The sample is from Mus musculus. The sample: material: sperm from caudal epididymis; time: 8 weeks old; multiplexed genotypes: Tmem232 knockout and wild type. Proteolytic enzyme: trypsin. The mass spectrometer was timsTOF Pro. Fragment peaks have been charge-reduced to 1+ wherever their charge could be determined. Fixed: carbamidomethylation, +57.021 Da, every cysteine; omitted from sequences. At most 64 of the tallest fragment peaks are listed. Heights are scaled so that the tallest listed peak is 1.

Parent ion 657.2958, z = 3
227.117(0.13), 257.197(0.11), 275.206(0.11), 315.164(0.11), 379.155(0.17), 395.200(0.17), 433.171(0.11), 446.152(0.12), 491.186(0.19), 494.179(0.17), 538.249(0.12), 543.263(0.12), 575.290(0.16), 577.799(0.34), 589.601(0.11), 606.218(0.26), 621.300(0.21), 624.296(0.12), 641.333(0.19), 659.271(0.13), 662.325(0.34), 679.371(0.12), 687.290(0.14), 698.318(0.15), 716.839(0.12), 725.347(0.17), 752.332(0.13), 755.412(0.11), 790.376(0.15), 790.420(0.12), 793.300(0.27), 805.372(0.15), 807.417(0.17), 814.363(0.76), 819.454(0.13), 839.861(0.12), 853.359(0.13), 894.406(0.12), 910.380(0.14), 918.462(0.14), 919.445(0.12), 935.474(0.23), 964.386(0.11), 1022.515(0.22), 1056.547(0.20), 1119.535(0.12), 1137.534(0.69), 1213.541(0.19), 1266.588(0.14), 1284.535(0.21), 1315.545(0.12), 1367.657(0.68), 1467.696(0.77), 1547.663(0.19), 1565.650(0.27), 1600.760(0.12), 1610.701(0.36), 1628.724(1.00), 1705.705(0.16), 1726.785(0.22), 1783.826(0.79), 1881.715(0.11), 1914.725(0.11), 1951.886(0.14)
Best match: GEGVCTTQN(+0.98)SQQCMLKK [0.98]
Mods: deamidation on N9
Theoretical neutral mass: 1968.8703 Da
Explained intensity: 40%
Backbone bonds with an ion: 10 of 16
Protein: Acrosomal protein SP-10 (Acrv1, P50289)
Protein positions: 201-217
Species: Mus musculus
Order not fixed by the main ion series: G1-E2, T6-Q8, C13-L15
Peaks accounted for:
y2-H2O: 257.20
y2: 275.21
internal CTTQ: 491.19
y10-H2O++: 624.30
y5-NH3: 662.33
y5: 679.37
y12-H2O++: 725.35
y6: 807.42
y13++: 814.36
y7-NH3: 918.46
y7: 935.47
y8: 1022.52
y9-H2O: 1119.54
y9: 1137.53
y12: 1467.70
y13-NH3: 1610.70
y14: 1726.79
y15: 1783.83